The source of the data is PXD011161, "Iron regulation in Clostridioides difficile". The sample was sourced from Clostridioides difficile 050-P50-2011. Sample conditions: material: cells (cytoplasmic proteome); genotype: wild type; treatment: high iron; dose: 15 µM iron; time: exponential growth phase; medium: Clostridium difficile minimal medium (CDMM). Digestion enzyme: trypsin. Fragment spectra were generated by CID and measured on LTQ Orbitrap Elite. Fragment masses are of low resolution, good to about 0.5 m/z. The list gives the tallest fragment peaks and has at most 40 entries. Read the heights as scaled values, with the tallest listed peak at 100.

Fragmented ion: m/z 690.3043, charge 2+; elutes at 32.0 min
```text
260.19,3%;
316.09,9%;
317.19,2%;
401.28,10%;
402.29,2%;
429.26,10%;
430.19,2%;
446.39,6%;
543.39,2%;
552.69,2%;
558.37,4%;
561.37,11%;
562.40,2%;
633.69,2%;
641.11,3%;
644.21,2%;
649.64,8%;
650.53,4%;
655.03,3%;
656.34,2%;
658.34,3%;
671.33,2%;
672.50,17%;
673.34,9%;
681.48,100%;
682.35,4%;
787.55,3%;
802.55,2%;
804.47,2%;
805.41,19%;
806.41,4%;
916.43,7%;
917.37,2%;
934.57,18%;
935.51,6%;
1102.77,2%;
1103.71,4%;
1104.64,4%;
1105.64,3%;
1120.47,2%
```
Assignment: QM(ox)GLEDEN(deam)GEIK
Estimated confidence: 90%
Formula: C55H90N14O25S
Calculated mass: 1378.5922 Da
Precursor error: +1.3 ppm
Matched intensity: 70%
Bonds covered: 4 of 11
From protein: Permease (purP, A0AB74R5Q5)
Species: Clostridioides difficile
Residues whose order the peaks leave open: Q1-M2, G3-E5, D6-E7, N8-E10, I11-K12
Peak identities: 260.19 (y2), 561.37 (y5), 805.41 (y7), 1104.64 (y10), 1120.47 (b10), 787.55 (y7-H2O), 316.09 (b3-NH3), 429.26 (b4-NH3), 558.37 (b5-NH3), 672.50 (b6-H2O or y6-H2O), 934.57 (y8 or b8), 681.48 (precursor-H2O 2+), 430.19 (b4-NH3 isotope), 562.40 (y5 isotope), 806.41 (y7 isotope), 1105.64 (y10 isotope)